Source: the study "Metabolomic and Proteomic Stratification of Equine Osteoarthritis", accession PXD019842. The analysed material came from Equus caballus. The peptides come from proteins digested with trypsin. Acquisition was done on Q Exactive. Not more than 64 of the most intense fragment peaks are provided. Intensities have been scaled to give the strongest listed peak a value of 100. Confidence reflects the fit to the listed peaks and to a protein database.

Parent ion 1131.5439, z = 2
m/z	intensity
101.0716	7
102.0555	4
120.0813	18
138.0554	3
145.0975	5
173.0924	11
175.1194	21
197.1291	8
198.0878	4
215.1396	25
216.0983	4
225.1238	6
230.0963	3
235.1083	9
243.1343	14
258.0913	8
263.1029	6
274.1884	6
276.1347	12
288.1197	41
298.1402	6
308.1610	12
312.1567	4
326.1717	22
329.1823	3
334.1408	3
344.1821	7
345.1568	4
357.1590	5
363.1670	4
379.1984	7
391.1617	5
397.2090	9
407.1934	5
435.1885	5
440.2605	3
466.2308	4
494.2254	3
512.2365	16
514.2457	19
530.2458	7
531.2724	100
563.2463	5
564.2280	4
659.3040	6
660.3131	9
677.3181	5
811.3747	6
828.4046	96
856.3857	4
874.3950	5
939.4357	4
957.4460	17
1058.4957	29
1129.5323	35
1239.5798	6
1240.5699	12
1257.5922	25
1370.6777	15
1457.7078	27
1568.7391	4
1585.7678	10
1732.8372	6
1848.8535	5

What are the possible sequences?
EITADFQSLQATEPAEPC(cam)VR
Probability correct: 99%

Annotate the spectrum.
101.0716  immonium Q
102.0555  a1+
120.0813  immonium F
145.0975  int TA-CO
173.0924  int TA
175.1194  y1+
198.0878  int QS-H2O
215.1396  a2+
216.0983  int QS
225.1238  b2-H2O+
230.0963  int PC(cam)-CO
235.1083  int DF-CO
243.1343  b2+
258.0913  int PC(cam)
263.1029  int DF
274.1884  y2+
276.1347  int FQ
288.1197  int TAD
298.1402  int EPA
326.1717  b3-H2O+
329.1823  int QSL
334.1408  int ADF
344.1821  b3+
345.1568  int FQS-H2O
357.1590  int PC(cam)V
363.1670  int FQS
391.1617  int DFQ
397.2090  b4-H2O+
435.1885  int TADF
512.2365  b5-H2O+
514.2457  y4-NH3+
530.2458  b5+
531.2724  y4+
659.3040  b6-H2O+
660.3131  y5+
677.3181  b6+
811.3747  y7-NH3+
828.4046  y7+
874.3950  b8-H2O+
939.4357  y8-H2O+
957.4460  y8+
1058.4957  y9+
1129.5323  y10+
1239.5798  y11-H2O+
1240.5699  y11-NH3+
1257.5922  y11+
1370.6777  y12+
1457.7078  y13+
1568.7391  y14-NH3+
1585.7678  y14+
1732.8372  y15+

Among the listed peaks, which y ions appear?
y1, y2, y4, y5, y7, y8, y9, y10, y11, y12, y13, y14 and y15.

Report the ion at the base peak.
m/z 531.2724, ion y4+, the last 4 residues (PCVR), charge 1+.

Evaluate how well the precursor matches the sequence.
Referenced to the computed m/z of 1131.5390, the error is +4.3 ppm.